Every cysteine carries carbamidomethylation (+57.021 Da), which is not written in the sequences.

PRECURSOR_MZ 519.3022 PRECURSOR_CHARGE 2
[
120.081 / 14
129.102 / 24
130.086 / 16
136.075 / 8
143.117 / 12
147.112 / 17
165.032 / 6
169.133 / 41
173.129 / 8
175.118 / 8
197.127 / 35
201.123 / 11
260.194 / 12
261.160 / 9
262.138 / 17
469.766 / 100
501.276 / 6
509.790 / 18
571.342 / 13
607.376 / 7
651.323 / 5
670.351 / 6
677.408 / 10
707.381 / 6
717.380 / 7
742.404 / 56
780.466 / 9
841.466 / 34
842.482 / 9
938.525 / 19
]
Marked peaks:
| m/z | ion |
|---|---|
| 147.112 | y1+ |
| 262.138 | y2+ |
| 571.342 | y5+ |
| 742.404 | y7+ |
| 841.466 | y8+ |
| 938.525 | y9+ |
| 469.766 | y9++ |
| 197.127 | b2+ |
| 129.102 | y1-H2O+ |
| 130.086 | y1-NH3+ |
| 169.133 | a2+ |
Best hit: VPVGNPLVDK
Estimated probability: 99%
Modifications: none
Molecular formula: C47H80N12O14
Calculated monoisotopic mass: 1036.5917 Da
Error: -1.8 ppm
Explained intensity: 68%
Taxon: Caenorhabditis elegans

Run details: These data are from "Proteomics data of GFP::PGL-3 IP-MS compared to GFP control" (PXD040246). The material is from Caenorhabditis elegans. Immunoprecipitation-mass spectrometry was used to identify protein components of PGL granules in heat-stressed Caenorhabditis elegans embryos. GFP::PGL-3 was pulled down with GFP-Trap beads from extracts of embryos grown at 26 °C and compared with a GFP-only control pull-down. Sample details: material: embryos; treatment: heat stress (26 °C); extract: GFP-Trap immunoprecipitation. Proteins were cut into peptides with trypsin. MS2 spectra: HCD, acquired on Orbitrap Exploris 480.